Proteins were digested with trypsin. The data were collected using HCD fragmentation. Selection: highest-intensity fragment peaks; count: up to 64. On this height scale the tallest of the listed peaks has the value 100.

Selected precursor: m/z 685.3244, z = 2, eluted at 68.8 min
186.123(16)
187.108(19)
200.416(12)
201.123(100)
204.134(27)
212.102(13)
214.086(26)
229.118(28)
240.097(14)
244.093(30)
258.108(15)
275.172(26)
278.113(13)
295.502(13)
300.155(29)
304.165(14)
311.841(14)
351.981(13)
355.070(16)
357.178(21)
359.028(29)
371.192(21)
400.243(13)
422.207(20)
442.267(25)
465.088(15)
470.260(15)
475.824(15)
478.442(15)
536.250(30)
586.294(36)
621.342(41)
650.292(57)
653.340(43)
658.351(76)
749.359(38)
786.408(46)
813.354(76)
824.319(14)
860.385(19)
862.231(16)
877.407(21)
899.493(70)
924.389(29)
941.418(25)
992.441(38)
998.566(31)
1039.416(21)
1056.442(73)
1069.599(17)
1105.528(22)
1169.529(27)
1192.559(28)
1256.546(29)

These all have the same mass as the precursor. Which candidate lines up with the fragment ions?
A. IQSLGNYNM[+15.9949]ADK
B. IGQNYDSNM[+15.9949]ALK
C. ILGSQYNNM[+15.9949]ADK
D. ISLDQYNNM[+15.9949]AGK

Answer: D

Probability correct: 0.99
Identified fragments: 204.134 -> y2 | 275.172 -> y3 | 422.207 -> y4 | 536.250 -> y5 | 650.292 -> y6 | 813.354 -> y7 | 941.418 -> y8 | 1056.442 -> y9 | 1169.529 -> y10 | 1256.546 -> y11 | 201.123 -> b2 | 186.123 -> y2-H2O | 187.108 -> y2-NH3 | 586.294 -> y6-CH4SO | 749.359 -> y7-CH4SO | 924.389 -> y8-NH3 | 992.441 -> y9-CH4SO | 1039.416 -> y9-NH3 | 1105.528 -> y10-CH4SO | 1192.559 -> y11-CH4SO | 357.178 -> internal-LDQ